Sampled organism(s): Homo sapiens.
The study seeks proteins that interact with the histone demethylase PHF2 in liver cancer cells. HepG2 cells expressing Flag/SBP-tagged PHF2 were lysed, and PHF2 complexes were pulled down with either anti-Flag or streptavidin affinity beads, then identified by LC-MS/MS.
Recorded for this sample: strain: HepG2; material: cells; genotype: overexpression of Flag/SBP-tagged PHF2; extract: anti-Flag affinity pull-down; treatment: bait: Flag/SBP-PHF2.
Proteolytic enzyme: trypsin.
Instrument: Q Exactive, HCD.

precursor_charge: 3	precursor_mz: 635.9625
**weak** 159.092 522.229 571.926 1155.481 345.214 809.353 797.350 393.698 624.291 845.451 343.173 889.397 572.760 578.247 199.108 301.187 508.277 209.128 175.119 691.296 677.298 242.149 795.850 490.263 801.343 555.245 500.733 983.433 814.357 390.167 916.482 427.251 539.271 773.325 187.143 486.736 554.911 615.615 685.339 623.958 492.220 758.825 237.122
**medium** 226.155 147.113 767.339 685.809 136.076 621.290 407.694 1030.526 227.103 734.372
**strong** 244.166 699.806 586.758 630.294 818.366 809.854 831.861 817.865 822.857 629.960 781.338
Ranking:
1. RNREEEWD[+57.0215]PEYTPK, 90%
Chemical formula: C82H120N24O29; Theoretical neutral mass: 1904.8653 Da; Precursor error: +0.2 ppm; Intensity explained: 76%; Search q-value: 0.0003; Protein match: Thyroid hormone receptor-associated protein 3 (THRAP3, Q9Y2W1); Location: 863-876; Species: Homo sapiens; Residues whose order the peaks leave open: R1-N2, P9-E10
Peaks accounted for: 147.113 (y(1)); 244.166 (y(2)); 345.214 (y(3)); 508.277 (y(4)); 734.372 (y(6)); 818.366 (y(12)²⁺); 427.251 (b(3)); 685.339 (b(5)); 343.173 (b(5)²⁺); 407.694 (b(6)²⁺); 500.733 (b(7)²⁺); 586.758 (b(8)²⁺); 699.806 (b(10)²⁺); 781.338 (b(11)²⁺); 831.861 (b(12)²⁺); 226.155 (y(2)-H2O); 490.263 (y(4)-H2O); 889.397 (y(7)-NH3); 809.854 (y(12)-NH3²⁺); 539.271 (b(4)-NH3); 797.350 (b(6)-NH3); 983.433 (b(7)-NH3); 492.220 (b(7)-NH3²⁺); 1155.481 (b(8)-NH3); 578.247 (b(8)-NH3²⁺); 691.296 (b(10)-NH3²⁺); 822.857 (b(12)-H2O²⁺); 629.960 (precursor-H2O³⁺); 199.108 (TP internal); 227.103 (PE internal); 390.167 (PEY internal); 136.076 (imm Y); 159.092 (imm W); 630.294 (precursor-H2O³⁺ iso1)